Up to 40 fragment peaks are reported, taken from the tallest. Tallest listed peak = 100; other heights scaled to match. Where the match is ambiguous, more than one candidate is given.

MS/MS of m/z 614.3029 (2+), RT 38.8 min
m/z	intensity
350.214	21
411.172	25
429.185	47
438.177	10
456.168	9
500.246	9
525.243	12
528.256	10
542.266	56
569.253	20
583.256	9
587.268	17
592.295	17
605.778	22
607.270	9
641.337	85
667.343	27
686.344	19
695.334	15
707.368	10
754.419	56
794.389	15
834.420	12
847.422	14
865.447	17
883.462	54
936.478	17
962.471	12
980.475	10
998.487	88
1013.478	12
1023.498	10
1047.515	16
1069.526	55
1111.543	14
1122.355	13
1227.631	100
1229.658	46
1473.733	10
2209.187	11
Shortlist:
* GTADELVLHSW - 0.99
Modified residues: none
Calculated monoisotopic mass: 1226.5932 Da
Intensity explained: 57%
Cleavages seen: 9 of 10
Order taken from the database: G1-T2
Labelled peaks: {"350.214": "int. VLH", "411.172": "y3-H2O", "429.185": "y3", "456.168": "b5-H2O", "542.266": "y4", "569.253": "b6-H2O", "587.268": "b6", "641.337": "y5", "754.419": "y6", "865.447": "y7-H2O", "883.462": "y7", "936.478": "b9", "980.475": "y8-H2O", "998.487": "y8", "1023.498": "b10", "1069.526": "y9"}

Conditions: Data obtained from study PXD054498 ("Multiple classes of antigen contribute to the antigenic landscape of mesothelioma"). The sample comes from Homo sapiens. The sample: material: pleural effusion cells; clinical group: epithelioid malignant pleural mesothelioma; extract: HLA class I peptides (W6/32 immunoprecipitation). No protease was added before measurement. Measurements were performed with Bruker Daltonics timsTOF series as the instrument.